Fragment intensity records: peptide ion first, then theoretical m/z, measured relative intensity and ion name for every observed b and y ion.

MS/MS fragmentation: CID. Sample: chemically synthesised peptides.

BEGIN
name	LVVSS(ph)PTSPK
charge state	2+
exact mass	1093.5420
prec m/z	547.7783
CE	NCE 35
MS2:
1) 213.160 32.0% "b2"
2) 244.166 2.0% "y2"
3) 312.228 10.0% "b3"
4) 399.260 55.0% "b4"
5) 432.245 3.0% "y4"
6) 441.702 16.0% "y8²⁺"
7) 491.236 8.0% "y9²⁺"
8) 529.298 10.0% "y5"
9) 696.296 13.0% "y6"
10) 783.328 38.0% "y7"
11) 851.391 2.0% "b8"
12) 882.397 100.0% "y8"
13) 948.444 4.0% "b9"
14) 981.465 2.0% "y9"
END

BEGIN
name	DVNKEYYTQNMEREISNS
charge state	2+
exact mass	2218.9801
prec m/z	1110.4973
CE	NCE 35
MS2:
1) 329.146 2.0% "b3"
2) 420.209 1.0% "y4"
3) 457.241 6.0% "b4"
4) 540.243 1.0% "y9²⁺"
5) 549.251 2.0% "y5"
6) 586.283 29.0% "b5"
7) 604.272 1.0% "y10²⁺"
8) 654.796 2.0% "y11²⁺"
9) 705.353 36.0% "y6"
10) 736.328 3.0% "y12²⁺"
11) 749.346 25.0% "b6"
12) 758.325 1.0% "b12²⁺"
13) 817.859 5.0% "y13²⁺"
14) 834.395 25.0% "y7"
15) 836.375 21.0% "b13²⁺"
16) 882.381 6.0% "y14²⁺"
17) 900.896 76.0% "b14²⁺"
18) 912.410 27.0% "b7"
19) 946.428 33.0% "y15²⁺"
20) 957.439 100.0% "b15²⁺"
21) 965.436 26.0% "y8"
22) 1000.955 38.0% "b16²⁺"
23) 1003.450 38.0% "y16²⁺"
24) 1013.457 14.0% "b8"
25) 1052.984 68.0% "y17²⁺"
26) 1057.976 88.0% "b17²⁺"
27) 1079.479 69.0% "y9"
28) 1141.516 10.0% "b9"
29) 1207.537 32.0% "y10"
30) 1255.559 10.0% "b10"
31) 1308.585 75.0% "y11"
32) 1386.599 8.0% "b11"
33) 1471.648 72.0% "y12"
34) 1515.642 17.0% "b12"
35) 1634.712 80.0% "y13"
36) 1671.743 11.0% "b13"
37) 1763.754 43.0% "y14"
38) 1800.786 5.0% "b14"
39) 1891.849 3.0% "y15"
40) 1913.870 5.0% "b15"
END

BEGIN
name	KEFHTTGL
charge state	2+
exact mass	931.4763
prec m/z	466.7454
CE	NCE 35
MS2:
1) 132.102 2.0% "y1"
2) 189.123 41.0% "y2"
3) 258.145 8.0% "b2"
4) 271.640 8.0% "b4²⁺"
5) 290.171 39.0% "y3"
6) 322.164 10.0% "b5²⁺"
7) 338.177 2.0% "y6²⁺"
8) 372.687 82.0% "b6²⁺"
9) 391.219 44.0% "y4"
10) 401.198 95.0% "b7²⁺"
11) 402.698 13.0% "y7²⁺"
12) 405.213 37.0% "b3"
13) 528.278 48.0% "y5"
14) 542.272 100.0% "b4"
15) 643.320 48.0% "b5"
16) 675.346 51.0% "y6"
17) 744.367 34.0% "b6"
18) 801.389 14.0% "b7"
19) 804.389 76.0% "y7"
END

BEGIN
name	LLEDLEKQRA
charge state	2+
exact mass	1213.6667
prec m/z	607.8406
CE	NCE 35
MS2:
1) 227.175 21.0% "b2"
2) 246.156 11.0% "y2"
3) 356.218 9.0% "b3"
4) 372.722 12.0% "y6²⁺"
5) 374.215 44.0% "y3"
6) 430.235 28.0% "y7²⁺"
7) 471.245 28.0% "b4"
8) 485.266 6.0% "b8²⁺"
9) 494.757 100.0% "y8²⁺"
10) 502.310 70.0% "y4"
11) 551.299 65.0% "y9²⁺"
12) 563.317 65.0% "b9²⁺"
13) 584.329 13.0% "b5"
14) 631.352 55.0% "y5"
15) 713.372 16.0% "b6"
16) 744.436 48.0% "y6"
17) 841.467 4.0% "b7"
18) 859.463 58.0% "y7"
19) 969.525 7.0% "b8"
20) 988.506 73.0% "y8"
21) 1101.590 2.0% "y9"
END

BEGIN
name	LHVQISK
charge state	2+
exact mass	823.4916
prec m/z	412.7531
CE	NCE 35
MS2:
1) 147.113 4.0% "y1"
2) 234.145 24.0% "y2"
3) 251.150 67.0% "b2"
4) 339.700 2.0% "b6²⁺"
5) 347.229 6.0% "y3"
6) 350.219 13.0% "b3"
7) 356.211 84.0% "y6²⁺"
8) 475.287 12.0% "y4"
9) 478.277 3.0% "b4"
10) 574.356 100.0% "y5"
11) 591.361 8.0% "b5"
12) 678.393 7.0% "b6"
13) 711.415 4.0% "y6"
END

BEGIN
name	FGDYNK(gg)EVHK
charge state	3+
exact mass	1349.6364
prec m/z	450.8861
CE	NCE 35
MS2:
1) 147.113 3.0% "y1"
2) 205.097 7.0% "b2"
3) 284.172 2.0% "y2"
4) 320.124 5.0% "b3"
5) 377.714 3.0% "y5²⁺"
6) 383.240 3.0% "y3"
7) 420.188 3.0% "b6²⁺"
8) 434.735 6.0% "y6²⁺"
9) 483.187 1.0% "b4"
10) 512.283 4.0% "y4"
11) 516.267 18.0% "y7²⁺"
12) 534.243 1.0% "b8²⁺"
13) 573.781 47.0% "y8²⁺"
14) 597.230 2.0% "b5"
15) 602.773 100.0% "b9²⁺"
16) 754.421 1.0% "y5"
END

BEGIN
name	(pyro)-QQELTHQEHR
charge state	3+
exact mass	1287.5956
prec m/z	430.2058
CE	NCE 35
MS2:
1) 175.119 2.0% "y1"
2) 240.098 21.0% "b2"
3) 285.143 1.0% "y4²⁺"
4) 312.178 5.0% "y2"
5) 353.673 22.0% "y5²⁺"
6) 369.140 23.0% "b3"
7) 404.196 100.0% "y6²⁺"
8) 441.220 2.0% "y3"
9) 460.738 67.0% "y7²⁺"
10) 482.225 4.0% "b4"
11) 525.260 38.0% "y8²⁺"
12) 569.279 5.0% "y4"
13) 583.272 2.0% "b5"
END

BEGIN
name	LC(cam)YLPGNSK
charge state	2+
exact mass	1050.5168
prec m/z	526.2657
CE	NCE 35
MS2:
1) 234.145 2.0% "y2"
2) 274.122 46.0% "b2"
3) 389.708 1.0% "y7²⁺"
4) 405.209 4.0% "y4"
5) 437.185 34.0% "b3"
6) 469.724 20.0% "y8²⁺"
7) 502.262 70.0% "y5"
8) 550.269 21.0% "b4"
9) 615.346 25.0% "y6"
10) 647.322 3.0% "b5"
11) 704.344 1.0% "b6"
12) 778.409 100.0% "y7"
13) 818.387 2.0% "b7"
14) 905.419 1.0% "b8"
15) 938.440 2.0% "y8"
END

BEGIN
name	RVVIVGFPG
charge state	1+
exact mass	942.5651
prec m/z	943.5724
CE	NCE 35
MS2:
1) 355.245 9.8% "b3"
2) 468.329 15.7% "b4"
3) 567.398 23.5% "b5"
4) 624.419 51.0% "b6"
5) 771.488 100.0% "b7"
6) 868.540 27.4% "b8"
END